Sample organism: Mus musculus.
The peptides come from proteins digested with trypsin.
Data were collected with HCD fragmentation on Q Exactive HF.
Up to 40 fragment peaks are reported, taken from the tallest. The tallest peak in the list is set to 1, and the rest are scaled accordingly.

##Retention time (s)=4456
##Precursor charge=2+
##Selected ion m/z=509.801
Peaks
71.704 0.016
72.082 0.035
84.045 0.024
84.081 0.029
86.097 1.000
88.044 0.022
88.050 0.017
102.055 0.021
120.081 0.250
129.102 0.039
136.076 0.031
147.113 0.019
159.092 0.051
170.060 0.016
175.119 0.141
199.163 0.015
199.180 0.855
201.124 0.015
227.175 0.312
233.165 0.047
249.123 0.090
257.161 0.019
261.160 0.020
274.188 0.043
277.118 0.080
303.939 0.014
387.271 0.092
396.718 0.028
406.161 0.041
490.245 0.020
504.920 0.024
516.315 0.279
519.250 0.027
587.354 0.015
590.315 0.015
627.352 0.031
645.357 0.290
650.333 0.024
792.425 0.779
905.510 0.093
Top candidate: LLFEELVR (99%)
Modifications: none
Formula: C48H79N11O13
Theoretical neutral mass: 1017.5859 Da
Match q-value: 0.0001
Taxon: Mus musculus
Order not fixed by the main ion series: none
Peak labels:
y1+ 175.12
y2+ 274.19
y3+ 387.27
y4+ 516.32
y5+ 645.36
y6+ 792.43
y6++ 396.72
y7+ 905.51
b2+ 227.18
y2-NH3+ 257.16
y5-H2O+ 627.35
a2+ 199.18
int(LF-CO) 233.17
int(FE-CO) 249.12
int(LF) 261.16
int(FE) 277.12
int(FEE) 406.16
Imm-V 72.08
Imm-E-H2O 84.05
Imm-L/I 86.10
Imm-E 102.06
Imm-F 120.08